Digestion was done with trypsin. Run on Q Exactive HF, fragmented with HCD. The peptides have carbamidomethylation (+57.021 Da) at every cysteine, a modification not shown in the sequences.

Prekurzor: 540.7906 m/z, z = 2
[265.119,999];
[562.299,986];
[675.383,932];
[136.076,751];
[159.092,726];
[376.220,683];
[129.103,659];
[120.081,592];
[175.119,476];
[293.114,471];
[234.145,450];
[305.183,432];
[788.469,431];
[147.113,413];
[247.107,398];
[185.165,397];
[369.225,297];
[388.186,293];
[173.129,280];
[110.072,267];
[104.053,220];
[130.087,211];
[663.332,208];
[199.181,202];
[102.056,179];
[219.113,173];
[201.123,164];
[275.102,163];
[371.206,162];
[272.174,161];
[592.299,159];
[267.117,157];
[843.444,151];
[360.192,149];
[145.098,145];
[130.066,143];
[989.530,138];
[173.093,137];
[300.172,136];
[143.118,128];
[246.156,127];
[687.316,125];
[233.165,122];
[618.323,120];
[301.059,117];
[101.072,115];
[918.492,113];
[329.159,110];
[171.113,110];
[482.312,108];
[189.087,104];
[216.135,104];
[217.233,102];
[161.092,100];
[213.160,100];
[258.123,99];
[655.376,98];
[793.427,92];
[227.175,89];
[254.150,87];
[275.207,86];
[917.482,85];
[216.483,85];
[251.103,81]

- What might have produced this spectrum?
  - EYILWAASK, probability 0.99

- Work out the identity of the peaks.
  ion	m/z
a_1	102.056
y_1-H2O	129.103
y_1-NH3	130.087
immonium Y	136.076
y_1	147.113
immonium W	159.092
internal-IL-CO	199.181
y_2-H2O	216.135
internal-IL	227.175
y_2	234.145
internal-WA	258.123
a_2	265.119
internal-LW-CO	272.174
b_2-H2O	275.102
b_2	293.114
internal-LW	300.172
y_3	305.183
internal-WAA	329.159
internal-LWA	371.206
y_4	376.220
b_3-H2O	388.186
y_5	562.299
y_6	675.383
y_7	788.469

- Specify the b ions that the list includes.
  b2.